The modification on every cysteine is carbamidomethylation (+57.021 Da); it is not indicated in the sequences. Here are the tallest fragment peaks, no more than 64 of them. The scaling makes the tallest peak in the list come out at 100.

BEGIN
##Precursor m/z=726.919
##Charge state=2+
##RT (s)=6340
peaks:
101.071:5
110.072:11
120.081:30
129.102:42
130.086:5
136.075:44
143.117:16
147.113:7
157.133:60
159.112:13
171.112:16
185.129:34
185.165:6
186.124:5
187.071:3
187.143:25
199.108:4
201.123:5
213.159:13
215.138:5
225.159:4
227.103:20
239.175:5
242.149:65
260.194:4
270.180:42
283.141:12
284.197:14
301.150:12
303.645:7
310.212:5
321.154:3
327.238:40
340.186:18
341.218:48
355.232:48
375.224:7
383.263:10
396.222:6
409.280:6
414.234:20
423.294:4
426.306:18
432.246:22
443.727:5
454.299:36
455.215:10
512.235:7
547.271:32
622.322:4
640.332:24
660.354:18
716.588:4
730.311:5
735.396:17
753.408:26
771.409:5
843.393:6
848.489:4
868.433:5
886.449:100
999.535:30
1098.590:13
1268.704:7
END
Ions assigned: 147.113: y1+; 999.535: y10+; 242.149: b2+; 341.218: b3+; 454.299: b4+; 129.102: y1-H2O+; 130.086: y1-NH3+; 101.071: a1+; 426.306: a4+; 110.072: imm. H; 120.081: imm. F
Candidate sequences:
1. QLVIVHGGGFAINK (0.90)
Formula: C67H109N19O17 | Share of listed intensity explained: 26% | Bond coverage: 4 of 13 | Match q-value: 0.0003 | Organism: Streptococcus mutans

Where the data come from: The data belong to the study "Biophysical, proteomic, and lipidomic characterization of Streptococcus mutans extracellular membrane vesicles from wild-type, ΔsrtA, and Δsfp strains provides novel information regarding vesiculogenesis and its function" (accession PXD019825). The specimen is from Streptococcus mutans serotype C. Conditions of this sample: material: cytoplasmic membrane; medium: Terleckyj defined medium; genotype: srtA deletion. Proteins were digested with trypsin. Note that the instrument was Q Exactive HF.